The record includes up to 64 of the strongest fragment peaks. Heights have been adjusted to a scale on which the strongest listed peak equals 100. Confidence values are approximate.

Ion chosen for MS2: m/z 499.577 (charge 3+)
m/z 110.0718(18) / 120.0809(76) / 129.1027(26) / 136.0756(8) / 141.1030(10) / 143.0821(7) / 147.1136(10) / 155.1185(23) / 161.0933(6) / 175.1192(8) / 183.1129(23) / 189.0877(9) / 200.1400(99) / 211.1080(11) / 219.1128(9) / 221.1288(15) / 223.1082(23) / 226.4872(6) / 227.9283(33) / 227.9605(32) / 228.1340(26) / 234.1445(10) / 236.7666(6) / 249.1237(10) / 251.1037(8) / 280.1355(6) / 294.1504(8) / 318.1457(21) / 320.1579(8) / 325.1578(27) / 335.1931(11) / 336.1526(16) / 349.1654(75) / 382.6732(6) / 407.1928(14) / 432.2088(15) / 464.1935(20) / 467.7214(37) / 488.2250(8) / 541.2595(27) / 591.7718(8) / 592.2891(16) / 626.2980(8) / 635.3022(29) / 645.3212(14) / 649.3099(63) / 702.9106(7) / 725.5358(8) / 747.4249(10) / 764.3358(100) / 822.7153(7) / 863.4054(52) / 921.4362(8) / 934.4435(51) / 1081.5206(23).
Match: NLSTFAVDGKDC[+71.0371]R
Confidence: fairly high
Close rivals: none found
PTMs: propionamide on C12
Chemical formula: C62H101N19O22S
Explained intensity: 69%
Assigned peaks:
120.0809	imm F
161.0933	int ST-CO
175.1192	y1
189.0877	int ST
200.1400	a2
211.1080	b2-NH3
219.1128	int FA
221.1288	int TF-CO
228.1340	b2
249.1237	int TF
325.1578	y5 2+
349.1654	y2
382.6732	y6 2+
407.1928	int STFA
432.2088	y7 2+
464.1935	y3
467.7214	y8 2+
541.2595	y9 2+
592.2891	y4
626.2980	y11-H2O 2+
635.3022	y11 2+
649.3099	y5
764.3358	y6
863.4054	y7
934.4435	y8
1081.5206	y9

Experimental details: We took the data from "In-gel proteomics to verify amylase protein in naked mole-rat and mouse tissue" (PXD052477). Organisms in this study: Mus musculus and Heterocephalus glaber. Conditions of this sample: extract: in-gel tryptic digest. Proteins were cut into peptides with trypsin. Mass spectrometer Orbitrap Exploris 480, fragmentation HCD.